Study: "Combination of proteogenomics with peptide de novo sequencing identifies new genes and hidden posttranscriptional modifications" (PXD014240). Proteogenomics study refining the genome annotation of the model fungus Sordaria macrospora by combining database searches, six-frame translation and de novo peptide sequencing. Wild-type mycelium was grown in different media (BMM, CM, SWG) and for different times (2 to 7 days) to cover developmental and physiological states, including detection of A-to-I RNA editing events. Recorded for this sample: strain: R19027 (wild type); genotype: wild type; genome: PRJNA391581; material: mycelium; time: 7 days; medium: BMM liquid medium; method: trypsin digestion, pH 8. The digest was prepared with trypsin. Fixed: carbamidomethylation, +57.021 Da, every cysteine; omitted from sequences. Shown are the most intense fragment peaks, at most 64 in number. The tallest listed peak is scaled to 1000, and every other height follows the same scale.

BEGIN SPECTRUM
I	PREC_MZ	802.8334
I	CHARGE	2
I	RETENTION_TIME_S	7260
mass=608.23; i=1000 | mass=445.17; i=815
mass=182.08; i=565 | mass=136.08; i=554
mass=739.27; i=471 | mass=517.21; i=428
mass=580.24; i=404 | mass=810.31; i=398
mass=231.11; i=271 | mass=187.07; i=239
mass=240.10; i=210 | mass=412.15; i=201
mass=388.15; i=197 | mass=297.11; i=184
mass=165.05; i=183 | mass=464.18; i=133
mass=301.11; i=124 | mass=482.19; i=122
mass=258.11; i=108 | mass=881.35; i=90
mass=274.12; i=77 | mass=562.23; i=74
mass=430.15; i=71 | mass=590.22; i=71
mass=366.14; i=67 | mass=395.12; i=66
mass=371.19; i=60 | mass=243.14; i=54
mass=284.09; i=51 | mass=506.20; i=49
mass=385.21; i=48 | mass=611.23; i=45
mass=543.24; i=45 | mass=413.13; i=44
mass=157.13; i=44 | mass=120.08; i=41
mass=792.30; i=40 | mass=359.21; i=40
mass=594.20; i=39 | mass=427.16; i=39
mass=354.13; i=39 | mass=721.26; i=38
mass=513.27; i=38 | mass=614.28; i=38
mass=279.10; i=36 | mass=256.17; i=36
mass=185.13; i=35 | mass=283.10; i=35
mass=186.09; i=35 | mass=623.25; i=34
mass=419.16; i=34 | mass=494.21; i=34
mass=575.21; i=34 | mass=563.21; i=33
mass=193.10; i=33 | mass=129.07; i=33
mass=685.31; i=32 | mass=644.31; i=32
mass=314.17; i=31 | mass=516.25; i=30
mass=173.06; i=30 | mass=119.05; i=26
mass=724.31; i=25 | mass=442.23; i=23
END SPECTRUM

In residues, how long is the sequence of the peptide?
The peptide has 14 residues.

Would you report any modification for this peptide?
Affirmative: cyclisation to pyroglutamate on the N-terminus.

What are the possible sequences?
(pyro)-QFEGYMAAIEQGDY
Match probability: 99%

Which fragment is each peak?
b5 at 608.23, b4 at 445.17, y1 at 182.08, immonium Y at 136.08, b6 at 739.27, a5 at 580.24, b7 at 810.31, a2 at 231.11, int. EG at 187.07, int. EQ-H2O at 240.10, b3 at 388.15, y2 at 297.11, y4-H2O at 464.18, int. QGD at 301.11, y4 at 482.19, int. EQ at 258.11, b8 at 881.35, int. MAA at 274.12, b5-H2O at 590.22, int. IEQ at 371.19, int. IE at 243.14, int. AAIE at 385.21, y5 at 611.23, int. AI-CO at 157.13, immonium F at 120.08, b7-H2O at 792.30, y5-NH3 at 594.20, b4-H2O at 427.16, y3 at 354.13, b6-H2O at 721.26, y2-H2O at 279.10, int. AAI at 256.17, int. AI at 185.13, int. QG at 186.09, int. AIE at 314.17, int. GD at 173.06, y6 at 724.31, int. AIEQ at 442.23

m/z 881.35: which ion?
mz=881.35; ion=b8; description=the first 8 residues (QFEGYMAA), charge 1+